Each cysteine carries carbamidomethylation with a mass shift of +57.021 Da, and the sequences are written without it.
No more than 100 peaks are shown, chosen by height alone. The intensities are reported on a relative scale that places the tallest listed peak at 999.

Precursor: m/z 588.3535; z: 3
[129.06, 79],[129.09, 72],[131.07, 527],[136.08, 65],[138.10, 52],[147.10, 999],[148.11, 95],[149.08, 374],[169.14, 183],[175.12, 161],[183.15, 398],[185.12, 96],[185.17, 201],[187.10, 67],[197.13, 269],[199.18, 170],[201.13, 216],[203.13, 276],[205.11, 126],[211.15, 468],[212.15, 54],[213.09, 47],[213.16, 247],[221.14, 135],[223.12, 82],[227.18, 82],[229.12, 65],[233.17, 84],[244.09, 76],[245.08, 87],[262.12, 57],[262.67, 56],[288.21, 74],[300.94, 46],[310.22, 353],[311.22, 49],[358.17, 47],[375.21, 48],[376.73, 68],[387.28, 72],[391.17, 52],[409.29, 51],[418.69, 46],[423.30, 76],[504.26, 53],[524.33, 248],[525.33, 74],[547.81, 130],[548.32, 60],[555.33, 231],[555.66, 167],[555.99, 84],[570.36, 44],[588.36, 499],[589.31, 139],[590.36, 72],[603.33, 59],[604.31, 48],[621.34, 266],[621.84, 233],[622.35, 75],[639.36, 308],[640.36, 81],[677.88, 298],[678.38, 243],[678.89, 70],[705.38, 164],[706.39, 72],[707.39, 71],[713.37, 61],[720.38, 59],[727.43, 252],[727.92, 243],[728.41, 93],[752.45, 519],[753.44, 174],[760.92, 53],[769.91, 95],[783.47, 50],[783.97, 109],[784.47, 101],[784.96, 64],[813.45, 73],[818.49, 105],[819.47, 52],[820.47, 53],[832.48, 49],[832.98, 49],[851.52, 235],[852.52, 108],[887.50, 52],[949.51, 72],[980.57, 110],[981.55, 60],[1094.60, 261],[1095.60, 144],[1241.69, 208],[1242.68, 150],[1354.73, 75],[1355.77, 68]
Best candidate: VPLVLFNEVLDHVLR (confidence 0.99)
Modified residues: none
Elemental formula: C83H135N21O21
Calculated mass: 1762.0141 Da
Intensity explained: 42%
Bonds covered: 14 of 14
From protein: Cytoplasmic dynein 1 heavy chain 1 (DYNC1H1, Q14204)
Measured neutral mass: 1762.039 Da
Peptide ends: one end was not made by the enzyme
Matched peaks:
- 175.12: y1 +R
- 288.21: y2 +L
- 387.28: y3 +V
- 524.33: y4 +H
- 262.67: y4++
- 639.36: y5 +D
- 752.45: y6 +L
- 376.73: y6++
- 851.52: y7 +V
- 980.57: y8 +E
- 1094.60: y9 +N
- 547.81: y9++
- 1241.69: y10 +F
- 621.34: y10++
- 1354.73: y11 +L
- 677.88: y11++
- 727.43: y12++ +V
- 783.97: y13++ +L
- 832.48: y14++ +P
- 555.33: y14+++
- 197.13: b2 +VP
- 310.22: b3 +L
- 409.29: b4 +V
- 783.47: b7 +LFN
- 169.14: a2
- 375.21: internal LFN
- 391.17: internal FNE
- 423.30: internal PLVL
- 525.33: y4 iso1
- 555.66: y14+++ iso1
- 555.99: y14+++ iso2
- 621.84: y10++ iso1
- 678.38: y11++ iso1
- 678.89: y11++ iso2
- 753.44: y6 iso1
- 784.47: y13++ iso1
- 832.98: y14++ iso1
- 1095.60: y9 iso1

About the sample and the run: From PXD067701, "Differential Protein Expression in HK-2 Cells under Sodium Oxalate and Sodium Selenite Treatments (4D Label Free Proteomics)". The sample was taken from Homo sapiens. Experimental condition: strain: HK-2; material: cells; treatment: sodium oxalate. Digestion: trypsin. Instrument: Q Exactive, HCD.